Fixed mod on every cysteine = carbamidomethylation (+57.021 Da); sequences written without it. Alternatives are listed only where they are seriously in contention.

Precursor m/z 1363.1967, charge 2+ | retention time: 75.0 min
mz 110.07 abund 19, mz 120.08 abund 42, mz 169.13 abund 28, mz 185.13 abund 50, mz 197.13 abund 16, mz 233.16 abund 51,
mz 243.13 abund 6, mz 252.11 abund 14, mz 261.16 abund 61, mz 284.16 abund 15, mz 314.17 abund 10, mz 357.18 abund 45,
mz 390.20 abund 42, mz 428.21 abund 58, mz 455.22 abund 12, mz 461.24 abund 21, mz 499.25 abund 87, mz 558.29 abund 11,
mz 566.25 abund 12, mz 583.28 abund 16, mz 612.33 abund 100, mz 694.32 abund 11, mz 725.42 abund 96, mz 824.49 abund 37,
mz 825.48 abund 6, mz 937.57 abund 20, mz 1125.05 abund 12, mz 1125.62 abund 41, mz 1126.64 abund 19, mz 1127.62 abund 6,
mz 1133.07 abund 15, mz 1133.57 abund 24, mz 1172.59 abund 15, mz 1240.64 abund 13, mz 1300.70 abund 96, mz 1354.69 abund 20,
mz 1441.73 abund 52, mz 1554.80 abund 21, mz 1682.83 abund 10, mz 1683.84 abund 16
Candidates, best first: {"FLEAPVSGNQQLSNDGMLVILAAGDR(+10)": "confident"}
PTMs: a heavy SILAC label on R26 | Elemental formula: C111[13C]6H191N29[15N]4O39S | Calculated monoisotopic mass: 2724.3780 Da | Precursor mass error: +0.3 ppm | Matched intensity: 81% | Bond coverage: 17 of 25 | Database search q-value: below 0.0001 | Protein match: Cytokine-like nuclear factor N-PAC (GLYR1, Q49A26) | Species: Homo sapiens | Stretches of unproven order: F1-L2, V6-Q11, G16-M17, G24-D25
Ions assigned: [(612.33, "y6"), (725.42, "y7"), (499.25, "y5"), (261.16, "b2"), (428.21, "y4"), (1441.73, "y14"), (233.16, "a2"), (185.13, "y1"), (357.18, "y3"), (120.08, "Imm-F"), (390.20, "b3"), (1125.62, "y11"), (824.49, "y8"), (169.13, "int. PV-CO"), (1133.57, "y22++ 13C"), (461.24, "b4"), (1554.80, "y15"), (937.57, "y9"), (1354.69, "y13"), (197.13, "int. PV"), (583.28, "int. PVSGNQ"), (1133.07, "y22++"), (284.16, "int. PVS"), (1240.64, "y12"), (455.22, "int. PVSGN"), (558.29, "b5"), (314.17, "int. LEA"), (243.13, "int. LE")]

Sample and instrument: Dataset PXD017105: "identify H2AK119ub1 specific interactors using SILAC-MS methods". Sample: Homo sapiens. The sample: strain: HEK293T; material: nuclear extract pull-down; extract: mononucleosome pull-down, in-gel digest; bait: H2AK119ub1 mononucleosome and unmodified H2A mononucleosome mixed. Proteins were digested with trypsin. Measured on Q Exactive (HCD).